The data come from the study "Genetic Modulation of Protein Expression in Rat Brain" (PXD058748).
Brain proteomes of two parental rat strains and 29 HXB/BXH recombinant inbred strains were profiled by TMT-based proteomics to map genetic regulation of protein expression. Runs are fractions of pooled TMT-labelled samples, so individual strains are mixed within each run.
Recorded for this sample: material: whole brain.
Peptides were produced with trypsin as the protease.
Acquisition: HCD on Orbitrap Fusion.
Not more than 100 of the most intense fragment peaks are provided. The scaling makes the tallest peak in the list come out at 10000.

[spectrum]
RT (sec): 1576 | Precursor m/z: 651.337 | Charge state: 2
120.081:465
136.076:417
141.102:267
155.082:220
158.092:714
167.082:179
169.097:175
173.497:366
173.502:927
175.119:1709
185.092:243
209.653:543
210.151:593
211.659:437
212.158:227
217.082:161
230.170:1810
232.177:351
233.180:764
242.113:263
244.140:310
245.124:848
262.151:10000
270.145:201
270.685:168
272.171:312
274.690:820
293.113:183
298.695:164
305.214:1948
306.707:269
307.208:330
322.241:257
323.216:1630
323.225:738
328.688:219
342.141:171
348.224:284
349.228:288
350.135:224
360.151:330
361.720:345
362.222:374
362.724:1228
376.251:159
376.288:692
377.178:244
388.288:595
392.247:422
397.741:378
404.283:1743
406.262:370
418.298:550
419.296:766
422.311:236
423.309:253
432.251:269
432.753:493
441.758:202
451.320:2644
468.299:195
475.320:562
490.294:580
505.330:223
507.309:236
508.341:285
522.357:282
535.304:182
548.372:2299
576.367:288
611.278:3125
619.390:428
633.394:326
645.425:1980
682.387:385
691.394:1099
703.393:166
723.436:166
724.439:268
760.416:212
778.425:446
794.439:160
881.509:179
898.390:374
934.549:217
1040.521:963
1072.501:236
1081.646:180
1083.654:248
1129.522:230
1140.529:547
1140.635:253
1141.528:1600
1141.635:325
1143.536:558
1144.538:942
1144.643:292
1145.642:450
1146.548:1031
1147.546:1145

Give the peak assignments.
y1: 175.119
y2: 262.151
y3: 377.178
y5: 611.278
y8: 898.390
b1: 404.283
b2: 475.320
b3: 576.367
b4: 691.394
b5: 778.425
b7: 1040.521
y1-NH3: 158.092
y2-H2O: 244.140
y2-NH3: 245.124
y3-NH3: 360.151
b5-H2O: 760.416
a1: 376.288
a3: 548.372
int DSF: 350.135
imm. F: 120.081
intact tag: 305.214

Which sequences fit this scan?
(tmtpro)-VATDSFDSR
P(correct): 0.99

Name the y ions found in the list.
y1, y2, y3, y5 and y8.

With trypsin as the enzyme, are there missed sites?
Zero.

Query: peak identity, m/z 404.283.
Identity of m/z 404.283: b1 - the first residue (V), charge 1+.